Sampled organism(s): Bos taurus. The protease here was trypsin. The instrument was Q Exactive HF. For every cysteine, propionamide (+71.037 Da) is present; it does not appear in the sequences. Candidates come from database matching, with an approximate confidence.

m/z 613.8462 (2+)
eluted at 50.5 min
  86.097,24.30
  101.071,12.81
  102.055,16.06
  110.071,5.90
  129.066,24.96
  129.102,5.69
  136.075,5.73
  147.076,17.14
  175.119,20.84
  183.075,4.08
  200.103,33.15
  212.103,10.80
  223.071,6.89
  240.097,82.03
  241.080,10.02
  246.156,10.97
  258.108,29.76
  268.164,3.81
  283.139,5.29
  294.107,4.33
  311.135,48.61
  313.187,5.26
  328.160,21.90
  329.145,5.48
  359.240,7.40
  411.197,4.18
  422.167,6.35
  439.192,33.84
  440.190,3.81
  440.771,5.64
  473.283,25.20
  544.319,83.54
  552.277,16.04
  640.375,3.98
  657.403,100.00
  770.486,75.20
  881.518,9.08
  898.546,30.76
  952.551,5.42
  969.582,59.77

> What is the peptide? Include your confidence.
{"EQAQLLANLAR": "99%"}

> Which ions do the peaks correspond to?
  86.097 imm(L/I)
  101.071 imm(Q)
  102.055 a1
  175.119 y1
  200.103 int QA
  240.097 b2-18
  241.080 b2-17
  246.156 y2
  258.108 b2
  311.135 b3-18
  313.187 int AQL
  328.160 int QAQ
  329.145 b3
  359.240 y3
  439.192 b4-18
  473.283 y4
  544.319 y5
  552.277 b5-18
  640.375 y6-17
  657.403 y6
  770.486 y7
  881.518 y8-17
  898.546 y8
  952.551 y9-17
  969.582 y9

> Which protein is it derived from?
COMTD1 protein (COMTD1, A4IFU3), residues 89 to 99.